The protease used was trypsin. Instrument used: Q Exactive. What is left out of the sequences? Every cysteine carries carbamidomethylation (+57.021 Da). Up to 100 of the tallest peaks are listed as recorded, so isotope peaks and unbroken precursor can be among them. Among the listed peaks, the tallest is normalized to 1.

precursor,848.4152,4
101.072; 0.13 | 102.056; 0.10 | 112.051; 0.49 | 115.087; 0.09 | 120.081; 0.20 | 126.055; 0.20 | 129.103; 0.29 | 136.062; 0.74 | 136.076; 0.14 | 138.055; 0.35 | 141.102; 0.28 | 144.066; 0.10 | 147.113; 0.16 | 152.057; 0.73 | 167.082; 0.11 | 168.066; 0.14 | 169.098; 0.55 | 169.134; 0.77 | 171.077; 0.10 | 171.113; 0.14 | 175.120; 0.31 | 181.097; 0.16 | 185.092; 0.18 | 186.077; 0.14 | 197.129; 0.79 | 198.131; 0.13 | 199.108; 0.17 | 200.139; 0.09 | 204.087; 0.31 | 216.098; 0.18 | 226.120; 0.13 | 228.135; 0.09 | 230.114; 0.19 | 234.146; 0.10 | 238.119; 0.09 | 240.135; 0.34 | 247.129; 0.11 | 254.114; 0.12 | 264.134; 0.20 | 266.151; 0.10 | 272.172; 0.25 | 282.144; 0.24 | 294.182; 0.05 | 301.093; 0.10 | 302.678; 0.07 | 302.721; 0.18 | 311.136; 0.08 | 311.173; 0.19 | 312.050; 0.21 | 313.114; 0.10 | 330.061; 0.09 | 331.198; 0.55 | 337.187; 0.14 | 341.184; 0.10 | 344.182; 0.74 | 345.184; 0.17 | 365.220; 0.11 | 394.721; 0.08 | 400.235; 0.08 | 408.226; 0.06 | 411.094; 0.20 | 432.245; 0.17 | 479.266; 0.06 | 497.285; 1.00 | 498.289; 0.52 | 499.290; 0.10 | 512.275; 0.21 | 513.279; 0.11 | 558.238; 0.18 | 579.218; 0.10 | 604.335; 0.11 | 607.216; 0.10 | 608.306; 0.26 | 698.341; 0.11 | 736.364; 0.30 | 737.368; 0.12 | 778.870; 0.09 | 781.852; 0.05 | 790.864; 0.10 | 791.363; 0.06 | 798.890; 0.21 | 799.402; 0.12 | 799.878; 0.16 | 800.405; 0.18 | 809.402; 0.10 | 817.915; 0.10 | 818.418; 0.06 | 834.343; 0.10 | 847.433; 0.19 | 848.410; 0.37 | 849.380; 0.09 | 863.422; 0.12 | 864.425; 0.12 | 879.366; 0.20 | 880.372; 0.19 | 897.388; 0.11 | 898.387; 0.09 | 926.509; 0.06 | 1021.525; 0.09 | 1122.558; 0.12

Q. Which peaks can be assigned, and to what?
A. y1+ +K (147.113), y2+ +S (234.146), y3+ +P (331.198), y4+ +T (432.245), y6+ +TA (604.335), y10+ (1021.525), y11+ +T (1122.558), y14++ +ATT (698.341), y17++ +PAA (817.915), b3+ +NDT(ph) (411.094), b5+ +PV (607.216), b7+ +VQ (834.343), y1-H2O+ (129.103), y7-H2O++ (344.182), y17-NH3++ (809.402), b3-H3PO4+ (313.114), b6-H3PO4+ (608.306), b7-H3PO4+ (736.364), a5+ (579.218), precursor++++ (848.410), internal APA (240.135), internal PAP (266.151), internal PVP (294.182), internal APAA (311.173), internal PAPA (337.187), internal APVP (365.220), internal PAPAA (408.226), Q immonium (101.072), b7-H3PO4+ isotope (737.368), y17++ isotope (818.418)

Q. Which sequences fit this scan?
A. NDT(ph)PVVQPTTSTAPVPAPAAATTTTTNTTATPSK
How sure: 99%

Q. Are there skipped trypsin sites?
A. No.

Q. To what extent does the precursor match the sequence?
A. Using the theoretical m/z of 848.4133, one obtains an error of +2.3 ppm.

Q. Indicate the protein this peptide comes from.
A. Peroxin 22-like protein (NCU03549, Q1K4L9), residues 124 to 157.